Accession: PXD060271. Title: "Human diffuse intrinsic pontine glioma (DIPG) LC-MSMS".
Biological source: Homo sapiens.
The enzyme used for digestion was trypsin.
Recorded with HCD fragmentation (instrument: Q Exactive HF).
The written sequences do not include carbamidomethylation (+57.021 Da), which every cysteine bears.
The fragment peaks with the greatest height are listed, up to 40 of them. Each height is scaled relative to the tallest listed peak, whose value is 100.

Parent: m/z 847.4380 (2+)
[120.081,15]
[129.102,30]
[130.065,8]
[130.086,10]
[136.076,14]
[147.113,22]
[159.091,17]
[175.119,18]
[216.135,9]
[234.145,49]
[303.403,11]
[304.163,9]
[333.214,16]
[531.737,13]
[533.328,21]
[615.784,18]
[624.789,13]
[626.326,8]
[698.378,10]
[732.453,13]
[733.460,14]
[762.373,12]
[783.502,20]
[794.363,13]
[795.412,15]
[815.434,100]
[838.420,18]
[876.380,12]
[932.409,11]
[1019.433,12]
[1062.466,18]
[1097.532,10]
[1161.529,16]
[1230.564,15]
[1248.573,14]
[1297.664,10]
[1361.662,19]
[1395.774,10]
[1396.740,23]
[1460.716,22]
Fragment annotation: 147.113 y1 +K; 234.145 y2 +S; 333.214 y3 +V; 533.328 y5 +SL; 876.380 b7; 1062.466 b8 +W; 531.737 b8²⁺; 1161.529 b9 +V; 1248.573 b10 +S; 624.789 b10²⁺; 1361.662 b11 +L; 1460.716 b12 +V; 129.102 y1-H2O; 130.086 y1-NH3; 216.135 y2-H2O; 1097.532 b9-CH4SO; 1230.564 b10-H2O; 615.784 b10-H2O²⁺; 815.434 precursor-CH4SO²⁺; 838.420 precursor-H2O²⁺; 159.091 imm(W)
Peptide call: LREM[Oxidation]ESNWVSLVSK
Confidence: 0.99
Formula: C73H120N20O24S
Share of listed intensity explained: 65%
Bonds covered: 7 of 13
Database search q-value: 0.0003
Taxon: Homo sapiens